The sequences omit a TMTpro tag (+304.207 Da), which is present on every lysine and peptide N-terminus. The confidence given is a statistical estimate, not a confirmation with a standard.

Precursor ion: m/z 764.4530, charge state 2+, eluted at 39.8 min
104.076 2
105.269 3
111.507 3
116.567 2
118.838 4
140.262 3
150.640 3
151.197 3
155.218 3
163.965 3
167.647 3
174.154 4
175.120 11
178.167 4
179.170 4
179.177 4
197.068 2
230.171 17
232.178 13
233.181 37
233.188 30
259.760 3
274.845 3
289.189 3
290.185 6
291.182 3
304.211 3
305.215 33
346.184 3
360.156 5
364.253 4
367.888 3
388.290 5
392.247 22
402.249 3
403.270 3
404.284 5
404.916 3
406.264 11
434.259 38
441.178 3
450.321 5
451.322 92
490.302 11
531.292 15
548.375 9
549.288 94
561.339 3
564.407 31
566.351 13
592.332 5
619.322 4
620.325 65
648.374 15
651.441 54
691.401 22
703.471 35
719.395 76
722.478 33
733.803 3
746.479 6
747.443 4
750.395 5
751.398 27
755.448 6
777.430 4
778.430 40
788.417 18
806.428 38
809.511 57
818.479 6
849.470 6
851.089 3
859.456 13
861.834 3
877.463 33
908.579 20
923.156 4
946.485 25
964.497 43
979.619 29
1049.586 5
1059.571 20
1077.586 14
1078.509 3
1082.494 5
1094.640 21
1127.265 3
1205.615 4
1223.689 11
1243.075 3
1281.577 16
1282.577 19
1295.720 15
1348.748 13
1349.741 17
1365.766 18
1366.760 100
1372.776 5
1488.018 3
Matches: {"EDAVSASLK": 0.99}
Modifications: only the fixed ones | Elemental formula: C54[13C]14H116N12[15N]4O22 | Monoisotopic mass: 1526.8801 Da | Matched intensity: 59% | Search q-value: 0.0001 | From protein: Lumican (Lum, P51885) | Position in protein: 173-181 | Taxon: Mus musculus
Peak identities:
451.32 → y1
564.41 → y2
651.44 → y3
722.48 → y4
809.51 → y5
908.58 → y6
979.62 → y7
1094.64 → y8
434.26 → b1
549.29 → b2
620.33 → b3
719.40 → b4
806.43 → b5
877.46 → b6
964.50 → b7
1077.59 → b8
788.42 → b5-H2O
859.46 → b6-H2O
946.49 → b7-H2O
1059.57 → b8-H2O
406.26 → a1
592.33 → a3
691.40 → a4
778.43 → a5
849.47 → a6
1049.59 → a8
755.45 → p-H2O^2+
305.22 → tag ion

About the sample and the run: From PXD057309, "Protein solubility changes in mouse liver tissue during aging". This sample is of Mus musculus origin. Liver fractions run on short gels, in-gel trypsin digestion, TMT 18-plex labelling, pooled, basic pH reverse-phase offline fractionation, nano C18 acidic LC-MS/MS (90 min) in data-dependent HCD mode. Conditions of this sample: run type: fraction series; material: liver; fraction: 31. Protease: trypsin. Fragmentation: HCD; instrument: Orbitrap Exploris 480.